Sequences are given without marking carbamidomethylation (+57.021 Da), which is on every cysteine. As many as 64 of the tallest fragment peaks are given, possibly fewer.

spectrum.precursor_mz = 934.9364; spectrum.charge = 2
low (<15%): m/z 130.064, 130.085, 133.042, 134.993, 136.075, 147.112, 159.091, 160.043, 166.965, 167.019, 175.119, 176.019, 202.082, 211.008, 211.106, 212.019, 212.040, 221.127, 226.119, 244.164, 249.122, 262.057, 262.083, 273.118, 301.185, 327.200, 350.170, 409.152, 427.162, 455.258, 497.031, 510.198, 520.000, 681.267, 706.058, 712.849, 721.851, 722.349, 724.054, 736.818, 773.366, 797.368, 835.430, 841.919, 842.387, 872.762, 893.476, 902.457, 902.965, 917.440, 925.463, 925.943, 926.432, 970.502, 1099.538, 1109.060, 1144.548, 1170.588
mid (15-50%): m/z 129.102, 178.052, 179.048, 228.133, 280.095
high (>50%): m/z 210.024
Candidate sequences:
#1 LNVQKSNWEAGNTFTC (99%)
Molecular formula: C80H121N23O27S; Precursor mass error: +3.2 ppm; Matched intensity: 32%; Backbone bonds with an ion: 9 of 15; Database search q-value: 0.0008; Order taken from the database: L1-N2, K5-W8, G11-T13
Peak assignments: 133.04 imm(C(cam)), 159.09 imm(W), 179.05 y1, 211.11 b2-NH3, 228.13 b2, 262.08 y2-H2O, 273.12 int GNT, 280.10 y2, 327.20 b3, 350.17 int TFT, 409.15 y3-H2O, 427.16 y3, 455.26 b4, 510.20 y4-H2O, 681.27 y6-H2O, 712.85 b13-H2O 2+, 721.85 b13 2+, 722.35 b13 2+ iso1, 970.50 b8, 1099.54 b9, 1170.59 b10

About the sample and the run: Species listed for the study: Homo sapiens and Mus musculus. Cleaved with trypsin. MS instrument: Q Exactive.